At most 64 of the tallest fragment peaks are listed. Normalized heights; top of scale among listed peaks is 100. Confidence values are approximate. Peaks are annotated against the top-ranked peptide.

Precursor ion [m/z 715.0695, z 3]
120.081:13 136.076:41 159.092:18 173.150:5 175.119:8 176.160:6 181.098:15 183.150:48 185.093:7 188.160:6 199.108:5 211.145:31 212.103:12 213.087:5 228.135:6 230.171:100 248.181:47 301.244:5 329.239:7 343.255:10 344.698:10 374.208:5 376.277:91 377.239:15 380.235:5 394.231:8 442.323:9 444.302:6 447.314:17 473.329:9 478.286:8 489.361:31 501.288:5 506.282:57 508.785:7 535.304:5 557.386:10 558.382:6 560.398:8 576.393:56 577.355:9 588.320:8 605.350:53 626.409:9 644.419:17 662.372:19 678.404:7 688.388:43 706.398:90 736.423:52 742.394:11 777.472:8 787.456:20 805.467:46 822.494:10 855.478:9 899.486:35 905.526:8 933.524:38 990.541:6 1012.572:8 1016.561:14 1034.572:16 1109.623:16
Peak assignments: y1 376.277 | y2 489.361 | y3 576.393 | y4 736.423 | y5 899.486 | y6 1012.572 | y7 1109.623 | b1 377.239 | b2 506.282 | b3 605.350 | b4 706.398 | b5 805.467 | b6 933.524 | b7 1034.572 | y3-H2O 558.382 | b4-H2O 688.388 | b5-H2O 787.456 | b7-H2O 1016.561 | a2 478.286 | a3 577.355 | a4 678.404 | a5 777.472 | a6 905.526 | TP-H2O internal 181.098 | PL-CO internal 183.150 | TP internal 199.108 | PL internal 211.145 | VQ internal 228.135 | PLY internal 374.208 | Imm-F 120.081 | Imm-Y 136.076 | whole tag 230.171
Ranked matches:
- (+229.16)-FEVTVQTPLYC(+57.02)SLK(+229.16) (confident)
Modifications: a TMT 6/10/11-plex tag on the N-terminus, carbamidomethylation on C11 and a TMT 6/10/11-plex tag on K14
Formula: C93[13C]8H161N19[15N]2O27S
Error: +3.1 ppm
Share of listed intensity explained: 75%
Bond coverage: 13 of 13
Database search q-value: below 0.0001
Protein: CD109 antigen (Cd109, Q8R422)
Protein positions: 228-241
Likely interfering peptide: (+229.16)-EAASPGLMTVLQDTLGRR (3+), giving y1 175.119 | b3 501.288 | b4 588.320 | b6 742.394 | b7 855.478

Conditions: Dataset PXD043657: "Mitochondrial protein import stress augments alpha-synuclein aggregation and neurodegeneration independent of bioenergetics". The sample was sourced from Mus musculus. Conditions of this sample: material: spinal cord, Triton X-100 insoluble fraction; extract: 0.5% Triton X-100 insoluble fraction. Digestion enzyme: trypsin. MS instrument: Orbitrap Fusion Lumos.